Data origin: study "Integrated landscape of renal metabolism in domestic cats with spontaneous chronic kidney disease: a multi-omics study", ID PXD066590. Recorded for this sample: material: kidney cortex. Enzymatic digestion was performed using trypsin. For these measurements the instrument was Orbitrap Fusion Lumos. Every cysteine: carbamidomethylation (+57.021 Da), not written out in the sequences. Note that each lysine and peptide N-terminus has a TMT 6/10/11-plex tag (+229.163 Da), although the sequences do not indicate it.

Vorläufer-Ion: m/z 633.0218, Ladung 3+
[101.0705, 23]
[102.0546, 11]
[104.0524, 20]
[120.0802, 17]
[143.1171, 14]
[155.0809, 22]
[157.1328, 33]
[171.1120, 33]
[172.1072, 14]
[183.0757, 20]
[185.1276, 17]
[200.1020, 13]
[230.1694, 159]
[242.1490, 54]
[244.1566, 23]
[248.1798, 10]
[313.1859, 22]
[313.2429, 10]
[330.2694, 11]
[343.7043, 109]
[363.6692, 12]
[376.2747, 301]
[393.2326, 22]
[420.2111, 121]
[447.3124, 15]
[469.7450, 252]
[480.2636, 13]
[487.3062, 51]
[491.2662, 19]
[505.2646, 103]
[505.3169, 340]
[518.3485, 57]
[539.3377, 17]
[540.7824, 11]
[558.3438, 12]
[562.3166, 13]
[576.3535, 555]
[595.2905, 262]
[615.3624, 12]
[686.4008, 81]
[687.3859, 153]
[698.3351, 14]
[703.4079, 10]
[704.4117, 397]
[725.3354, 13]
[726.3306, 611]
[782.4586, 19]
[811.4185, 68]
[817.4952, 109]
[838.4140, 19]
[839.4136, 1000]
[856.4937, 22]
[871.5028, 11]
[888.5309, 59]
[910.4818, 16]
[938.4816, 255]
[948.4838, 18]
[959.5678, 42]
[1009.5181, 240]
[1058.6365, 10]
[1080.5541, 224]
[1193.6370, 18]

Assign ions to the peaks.
Q immonium: 101.0705
E immonium: 102.0546
M immonium: 104.0524
internal VA-CO: 143.1171
internal AI-CO: 157.1328
internal VA: 171.1120
internal QA-CO: 172.1072
internal AI: 185.1276
internal QA: 200.1020
cleaved tag: 230.1694
internal IQ: 242.1490
y2-H2O²⁺: 244.1566
internal AIQ: 313.1859
y4-H2O²⁺: 343.7043
y1: 376.2747
b1: 393.2326
b2: 480.2636
y2-H2O: 487.3062
y2: 505.3169
y3-H2O: 558.3438
y3: 576.3535
b3: 595.2905
y4-H2O: 686.4008
y4-NH3: 687.3859
a4: 698.3351
y4: 704.4117
b4: 726.3306
a5: 811.4185
y5: 817.4952
b5: 839.4136
y6-NH3: 871.5028
y6: 888.5309
a6: 910.4818
b6: 938.4816
y7: 959.5678
b7: 1009.5181
y8: 1058.6365
b8: 1080.5541
b9: 1193.6370

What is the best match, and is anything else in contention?
YSDMIVAAIQAEK (prob. 99%)

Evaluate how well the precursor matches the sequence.
Computed m/z 633.0217, giving +0.2 ppm error.

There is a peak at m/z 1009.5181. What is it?
m/z 1009.5181: b7, the first 7 residues (YSDMIVA), charge 1+.

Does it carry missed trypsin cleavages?
None present.

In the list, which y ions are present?
y1, y2, y3, y4, y5, y6, y7 and y8.